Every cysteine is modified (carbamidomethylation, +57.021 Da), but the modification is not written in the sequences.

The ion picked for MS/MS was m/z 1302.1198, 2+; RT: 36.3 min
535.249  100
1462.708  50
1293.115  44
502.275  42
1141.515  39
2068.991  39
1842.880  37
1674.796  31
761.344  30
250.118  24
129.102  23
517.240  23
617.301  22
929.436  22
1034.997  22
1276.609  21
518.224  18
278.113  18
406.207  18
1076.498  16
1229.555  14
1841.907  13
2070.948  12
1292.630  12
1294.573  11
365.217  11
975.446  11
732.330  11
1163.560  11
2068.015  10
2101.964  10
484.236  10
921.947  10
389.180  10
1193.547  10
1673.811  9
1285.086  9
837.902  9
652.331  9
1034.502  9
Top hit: NYKEPEPAPN(deam)SVSITGSVDDHFAK, almost certain
Modified residues: deamidation on N10
Molecular formula: C114H171N29O41
Monoisotopic mass: 2602.2187 Da
Error: +2.4 ppm
Residues whose order the peaks leave open: N1-Y2, P5-E6, P7-A8, P9-N10, S11-V12, S13-I14, G16-V18, A23-K24
What each peak is:
* 129.102 = y1-H2O
* 250.118 = a2
* 278.113 = b2
* 365.217 = y3
* 389.180 = b3-NH3
* 406.207 = b3
* 484.236 = internal-KEPE
* 502.275 = y4
* 517.240 = b4-H2O
* 518.224 = b4-NH3
* 535.249 = b4
* 617.301 = y5
* 732.330 = y6
* 761.344 = b6
* 837.902 = y16++
* 921.947 = y18++
* 929.436 = b8
* 975.446 = y9
* 1034.997 = y20++
* 1076.498 = y10
* 1141.515 = b10
* 1163.560 = y22++
* 1193.547 = b22++
* 1276.609 = y12
* 1293.115 = parent-H2O++
* 1462.708 = y14
* 1674.796 = y16
* 1842.880 = y18
* 2068.991 = y20
* 2101.964 = b20

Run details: Source species: Homo sapiens. The protease here was trypsin. Fragmentation was carried out by HCD.